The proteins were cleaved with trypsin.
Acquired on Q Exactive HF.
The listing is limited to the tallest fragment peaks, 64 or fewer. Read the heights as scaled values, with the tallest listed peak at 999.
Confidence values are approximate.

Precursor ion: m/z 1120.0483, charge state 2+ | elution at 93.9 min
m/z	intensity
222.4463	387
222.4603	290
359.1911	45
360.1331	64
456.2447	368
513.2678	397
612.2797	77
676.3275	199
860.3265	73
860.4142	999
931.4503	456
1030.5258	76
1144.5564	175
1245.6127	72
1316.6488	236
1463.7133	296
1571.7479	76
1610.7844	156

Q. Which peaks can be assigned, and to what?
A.
  359.1911 y3 +PDK
  456.2447 y4 +P
  513.2678 y5 +G
  676.3275 y6 +Y
  860.4142 y8 +PS
  931.4503 y9 +A
  1030.5258 y10 +V
  1144.5564 y11 +N
  1245.6127 y12 +T
  1316.6488 y13 +A
  1463.7133 y14 +F
  1610.7844 y15 +F
  612.2797 b6-17
  360.1331 internal NNM

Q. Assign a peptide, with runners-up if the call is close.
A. GIVNNMFFATNVAPSYGPPDK - 0.99